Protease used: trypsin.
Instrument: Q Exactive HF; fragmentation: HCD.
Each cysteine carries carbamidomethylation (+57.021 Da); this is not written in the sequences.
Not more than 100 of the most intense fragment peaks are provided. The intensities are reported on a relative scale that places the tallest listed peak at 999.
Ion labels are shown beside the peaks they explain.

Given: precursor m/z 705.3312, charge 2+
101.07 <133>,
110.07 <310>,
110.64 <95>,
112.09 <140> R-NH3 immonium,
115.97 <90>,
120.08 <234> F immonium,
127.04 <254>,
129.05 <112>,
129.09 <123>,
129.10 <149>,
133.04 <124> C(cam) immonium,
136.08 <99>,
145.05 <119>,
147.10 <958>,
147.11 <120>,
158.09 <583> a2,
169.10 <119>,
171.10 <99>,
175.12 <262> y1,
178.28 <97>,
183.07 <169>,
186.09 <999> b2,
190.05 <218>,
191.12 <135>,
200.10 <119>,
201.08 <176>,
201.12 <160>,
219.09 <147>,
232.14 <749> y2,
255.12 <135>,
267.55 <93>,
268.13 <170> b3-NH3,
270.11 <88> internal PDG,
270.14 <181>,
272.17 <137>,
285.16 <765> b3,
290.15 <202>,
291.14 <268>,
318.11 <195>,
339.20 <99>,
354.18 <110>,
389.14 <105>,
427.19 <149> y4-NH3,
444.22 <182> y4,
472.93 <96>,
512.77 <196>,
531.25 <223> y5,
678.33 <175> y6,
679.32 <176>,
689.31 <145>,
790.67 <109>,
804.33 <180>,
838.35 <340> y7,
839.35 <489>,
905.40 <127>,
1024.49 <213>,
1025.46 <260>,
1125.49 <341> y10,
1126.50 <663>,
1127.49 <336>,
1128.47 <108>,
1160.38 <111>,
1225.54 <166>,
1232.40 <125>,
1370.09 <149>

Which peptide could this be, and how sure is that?
1. NAVTSVCFSPDGR (very high, 99%)